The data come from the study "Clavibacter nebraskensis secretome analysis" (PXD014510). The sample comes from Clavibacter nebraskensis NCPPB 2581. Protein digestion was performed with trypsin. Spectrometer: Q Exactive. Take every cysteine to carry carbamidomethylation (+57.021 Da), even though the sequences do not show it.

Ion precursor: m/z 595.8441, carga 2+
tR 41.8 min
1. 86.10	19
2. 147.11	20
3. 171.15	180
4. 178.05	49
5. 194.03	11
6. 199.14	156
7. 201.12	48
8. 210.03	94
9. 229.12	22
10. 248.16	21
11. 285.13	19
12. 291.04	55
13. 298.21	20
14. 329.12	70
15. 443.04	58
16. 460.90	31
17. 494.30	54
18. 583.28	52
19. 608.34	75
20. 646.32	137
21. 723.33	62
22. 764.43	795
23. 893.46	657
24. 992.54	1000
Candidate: VVVEGVNFVTK (confidence 99%)
Formula: C55H91N13O16 | Calculated mass: 1189.6707 Da | Precursor mass error: +2.5 ppm | Source protein: Large ribosomal subunit protein uL24 (rplX, A0AAI9ELD7) | Residues whose order the peaks leave open: G5-V6, F8-V9
Fragment ions:
- 992.54: y9
- 764.43: y7
- 893.46: y8
- 171.15: a2
- 199.14: b2
- 608.34: y5
- 494.30: y4
- 201.12: int. VT
- 229.12: int. VE
- 248.16: y2
- 298.21: b3
- 147.11: y1